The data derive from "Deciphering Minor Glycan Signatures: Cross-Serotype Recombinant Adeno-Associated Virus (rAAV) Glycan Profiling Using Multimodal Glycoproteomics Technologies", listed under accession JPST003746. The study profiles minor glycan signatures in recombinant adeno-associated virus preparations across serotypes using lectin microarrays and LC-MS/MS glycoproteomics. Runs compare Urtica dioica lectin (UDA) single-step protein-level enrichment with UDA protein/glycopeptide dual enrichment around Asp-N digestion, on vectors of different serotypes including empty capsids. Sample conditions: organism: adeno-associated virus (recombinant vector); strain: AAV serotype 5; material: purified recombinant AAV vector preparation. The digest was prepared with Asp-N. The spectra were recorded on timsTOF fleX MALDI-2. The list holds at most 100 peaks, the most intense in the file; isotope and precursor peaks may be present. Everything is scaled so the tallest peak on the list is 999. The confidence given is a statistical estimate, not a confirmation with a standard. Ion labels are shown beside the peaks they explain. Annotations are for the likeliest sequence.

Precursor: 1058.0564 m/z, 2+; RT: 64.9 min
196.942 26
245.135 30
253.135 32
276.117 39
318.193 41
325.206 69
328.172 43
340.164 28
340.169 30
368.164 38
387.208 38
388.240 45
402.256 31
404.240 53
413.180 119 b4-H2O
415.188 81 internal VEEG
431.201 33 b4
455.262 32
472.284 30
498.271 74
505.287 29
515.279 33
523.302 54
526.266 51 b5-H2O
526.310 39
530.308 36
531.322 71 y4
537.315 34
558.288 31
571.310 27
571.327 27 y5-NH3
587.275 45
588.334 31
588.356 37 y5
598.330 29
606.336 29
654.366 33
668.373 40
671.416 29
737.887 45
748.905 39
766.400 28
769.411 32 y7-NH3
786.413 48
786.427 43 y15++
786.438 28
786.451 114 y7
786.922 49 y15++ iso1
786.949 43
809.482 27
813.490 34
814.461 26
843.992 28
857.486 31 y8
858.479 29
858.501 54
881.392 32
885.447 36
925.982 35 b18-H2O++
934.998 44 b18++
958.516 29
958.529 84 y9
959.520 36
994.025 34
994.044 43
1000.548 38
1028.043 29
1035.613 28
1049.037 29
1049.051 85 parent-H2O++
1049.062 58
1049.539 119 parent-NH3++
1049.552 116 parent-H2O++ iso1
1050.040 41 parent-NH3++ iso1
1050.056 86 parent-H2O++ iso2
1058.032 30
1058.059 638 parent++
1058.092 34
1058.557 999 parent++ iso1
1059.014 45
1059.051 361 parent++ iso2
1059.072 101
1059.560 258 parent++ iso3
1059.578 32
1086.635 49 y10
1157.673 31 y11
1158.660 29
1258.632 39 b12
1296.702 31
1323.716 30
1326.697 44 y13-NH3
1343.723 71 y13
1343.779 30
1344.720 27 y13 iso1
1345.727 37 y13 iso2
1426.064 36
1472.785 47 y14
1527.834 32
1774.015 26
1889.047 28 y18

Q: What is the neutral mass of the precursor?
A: Evaluating 2 × (m/z − 1.00728) gives 2114.098 Da.

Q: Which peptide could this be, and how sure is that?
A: EPFGLVEEGAKTAPTGKRID
Estimated confidence: confident, 99%

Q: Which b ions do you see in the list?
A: b4, b12 and b18.

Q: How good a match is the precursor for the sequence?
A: Theory gives m/z 1058.0577; the error is then -1.2 ppm.

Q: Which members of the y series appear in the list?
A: y4, y5, y7, y8, y9, y10, y11, y13, y14, y15 and y18.